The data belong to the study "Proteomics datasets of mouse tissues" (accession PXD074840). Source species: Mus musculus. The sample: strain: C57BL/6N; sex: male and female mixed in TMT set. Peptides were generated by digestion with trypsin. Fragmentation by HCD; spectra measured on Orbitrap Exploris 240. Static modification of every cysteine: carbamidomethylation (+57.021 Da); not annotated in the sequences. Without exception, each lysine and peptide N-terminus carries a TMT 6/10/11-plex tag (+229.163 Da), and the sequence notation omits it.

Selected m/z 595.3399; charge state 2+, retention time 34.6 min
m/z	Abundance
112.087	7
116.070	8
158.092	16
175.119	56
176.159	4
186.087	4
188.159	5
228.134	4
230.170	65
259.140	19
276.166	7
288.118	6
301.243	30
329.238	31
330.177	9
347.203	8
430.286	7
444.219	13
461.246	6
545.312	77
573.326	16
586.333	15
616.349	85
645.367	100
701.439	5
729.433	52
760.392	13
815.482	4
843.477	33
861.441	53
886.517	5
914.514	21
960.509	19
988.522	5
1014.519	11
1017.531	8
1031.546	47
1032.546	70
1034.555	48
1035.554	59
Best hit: VTDALNATR, very high, 99%
PTMs: only the fixed ones; Chemical formula: C47[13C]4H89N14[15N]O17; Precursor error: -1.1 ppm; Matched intensity: 71%; Protein match: 60 kDa heat shock protein, mitochondrial (Hspd1, P63038); Residues: 421-429; Observed mass: 1188.665 Da
Peaks accounted for: 645.37: y6, 616.35: b4, 545.31: b3, 230.17: cleaved tag, 175.12: y1, 861.44: y8, 729.43: b5, 843.48: b6, 329.24: b1, 301.24: a1, 914.51: b7, 259.14: y2-NH3, 158.09: y1-NH3, 586.33: p-H2O++, 444.22: y4-NH3, 760.39: y7, 330.18: y3-NH3, 347.20: y3, 112.09: Imm-R-NH3, 276.17: y2, 430.29: b2, 288.12: int TDA, 461.25: y4, 701.44: a5, 886.52: a7, 186.09: int NA, 228.13: int LN, 815.48: a6